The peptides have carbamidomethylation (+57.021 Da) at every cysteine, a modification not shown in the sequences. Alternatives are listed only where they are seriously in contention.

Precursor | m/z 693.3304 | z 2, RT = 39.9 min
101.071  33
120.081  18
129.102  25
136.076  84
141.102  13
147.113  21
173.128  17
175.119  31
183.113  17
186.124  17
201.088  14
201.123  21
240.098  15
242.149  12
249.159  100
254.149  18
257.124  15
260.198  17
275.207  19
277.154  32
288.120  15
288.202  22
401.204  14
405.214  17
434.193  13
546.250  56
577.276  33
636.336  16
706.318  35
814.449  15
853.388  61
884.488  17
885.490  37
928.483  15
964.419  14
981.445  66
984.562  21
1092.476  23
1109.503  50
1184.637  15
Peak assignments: 175.119: y1+ +R, 288.202: y2+ +L, 577.276: y4+ +CE, 706.318: y5+ +E, 853.388: y6+ +F, 981.445: y7+ +Q, 1109.503: y8+ +Q, 277.154: b2+ +YL, 405.214: b3+ +Q, 964.419: y7-NH3+, 1092.476: y8-NH3+, 546.250: y8-H2O++, 249.159: a2+, 242.149: internal LQ, 257.124: internal QQ, 101.071: imm Q, 120.081: imm F, 136.076: imm Y
Ranking:
1. YLQQFECELR, 0.99
PTMs: only the fixed ones; Chemical formula: C61H92N16O19S; Share of listed intensity explained: 64%; Source protein: Alanine--glyoxylate aminotransferase 2, mitochondrial (PSYICH_LOCUS6162, A0A9P0CSQ7); Position in protein: 233-242; Protein's organism: Psylliodes chrysocephalus; Observed mass: 1384.646 Da

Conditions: Sample source (organism): Psylliodes chrysocephalus. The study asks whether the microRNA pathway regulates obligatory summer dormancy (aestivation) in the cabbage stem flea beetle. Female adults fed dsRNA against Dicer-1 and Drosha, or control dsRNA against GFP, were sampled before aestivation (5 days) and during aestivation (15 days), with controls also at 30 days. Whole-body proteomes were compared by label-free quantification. Recorded for this sample: material: whole body, adult females (pool of 4). Proteolytic enzyme: trypsin. The mass spectrometer used was Q Exactive, with HCD as the fragmentation method.